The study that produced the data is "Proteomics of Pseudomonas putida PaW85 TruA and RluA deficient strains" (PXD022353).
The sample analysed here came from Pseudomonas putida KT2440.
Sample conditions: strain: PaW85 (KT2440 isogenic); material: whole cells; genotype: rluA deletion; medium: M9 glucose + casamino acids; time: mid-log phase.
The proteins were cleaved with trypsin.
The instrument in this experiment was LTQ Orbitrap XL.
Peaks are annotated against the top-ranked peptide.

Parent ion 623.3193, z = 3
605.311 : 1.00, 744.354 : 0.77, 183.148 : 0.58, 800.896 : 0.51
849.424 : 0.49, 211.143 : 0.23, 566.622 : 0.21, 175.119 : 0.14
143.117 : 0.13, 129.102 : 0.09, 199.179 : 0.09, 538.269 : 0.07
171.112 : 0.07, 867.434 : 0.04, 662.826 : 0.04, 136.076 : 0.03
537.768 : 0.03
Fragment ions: 175.119 y1 +R | 867.434 y7 | 605.311 y9^2 +WR | 662.826 y10^2 +D | 744.354 y11^2 +Y | 800.896 y12^2 +L | 849.424 y13^2 +P | 566.622 y13^3 | 171.112 b2 +VA | 143.117 a2 | 183.148 int. PL-CO | 211.143 int. PL | 136.076 imm(Y)
Suggested sequence: VAPLYDWRPMSTYIR
Confidence: 99%
Mods: none | Calculated mass: 1866.9451 Da | Mass error: -4.8 ppm | Explained intensity: 94% | Cleavages seen: 7 of 14 | Taxon: Pseudomonas putida | Measured neutral mass: 1866.936 Da | Stretches of unproven order: V1-A2, W7-R8, P9-I14